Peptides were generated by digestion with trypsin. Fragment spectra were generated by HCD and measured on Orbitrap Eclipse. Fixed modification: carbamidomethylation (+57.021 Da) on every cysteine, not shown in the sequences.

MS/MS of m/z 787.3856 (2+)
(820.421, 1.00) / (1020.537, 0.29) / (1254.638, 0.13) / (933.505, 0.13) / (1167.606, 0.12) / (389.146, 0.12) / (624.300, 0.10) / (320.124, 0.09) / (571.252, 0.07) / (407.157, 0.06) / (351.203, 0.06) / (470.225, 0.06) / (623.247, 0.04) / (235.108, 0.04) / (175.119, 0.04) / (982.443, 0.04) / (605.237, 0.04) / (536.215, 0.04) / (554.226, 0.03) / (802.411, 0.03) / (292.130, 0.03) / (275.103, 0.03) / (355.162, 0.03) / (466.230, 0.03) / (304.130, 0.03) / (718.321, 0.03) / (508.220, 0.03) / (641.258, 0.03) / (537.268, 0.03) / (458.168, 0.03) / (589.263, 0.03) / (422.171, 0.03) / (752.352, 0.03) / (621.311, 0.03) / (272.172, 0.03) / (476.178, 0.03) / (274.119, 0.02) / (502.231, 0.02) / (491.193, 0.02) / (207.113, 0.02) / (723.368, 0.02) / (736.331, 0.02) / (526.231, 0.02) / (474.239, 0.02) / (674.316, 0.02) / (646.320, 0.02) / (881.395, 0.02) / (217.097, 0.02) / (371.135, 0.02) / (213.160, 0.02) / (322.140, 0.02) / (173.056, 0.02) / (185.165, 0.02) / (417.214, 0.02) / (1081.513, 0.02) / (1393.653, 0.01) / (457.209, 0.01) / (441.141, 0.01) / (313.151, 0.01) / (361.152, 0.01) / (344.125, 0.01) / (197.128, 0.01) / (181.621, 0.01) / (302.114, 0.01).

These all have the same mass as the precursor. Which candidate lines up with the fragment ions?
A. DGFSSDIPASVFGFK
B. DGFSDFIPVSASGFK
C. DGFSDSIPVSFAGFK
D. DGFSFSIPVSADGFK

Candidate D.

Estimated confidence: 0.99
Identified fragments: 351.20 y(3); 466.23 y(4); 537.27 y(5); 624.30 y(6); 723.37 y(7); 820.42 y(8); 933.51 y(9); 1020.54 y(10); 1167.61 y(11); 1254.64 y(12); 173.06 b(2); 320.12 b(3); 407.16 b(4); 554.23 b(5); 641.26 b(6); 802.41 y(8)-H2O; 302.11 b(3)-H2O; 389.15 b(4)-H2O; 536.22 b(5)-H2O; 623.25 b(6)-H2O; 736.33 b(7)-H2O; 292.13 a(3); 526.23 a(5); 197.13 internal PV; 207.11 internal FS-CO; 217.10 internal FS-H2O; 235.11 internal FS; 304.13 internal SFS-H2O; 322.14 internal SFS; 470.23 internal PVSAD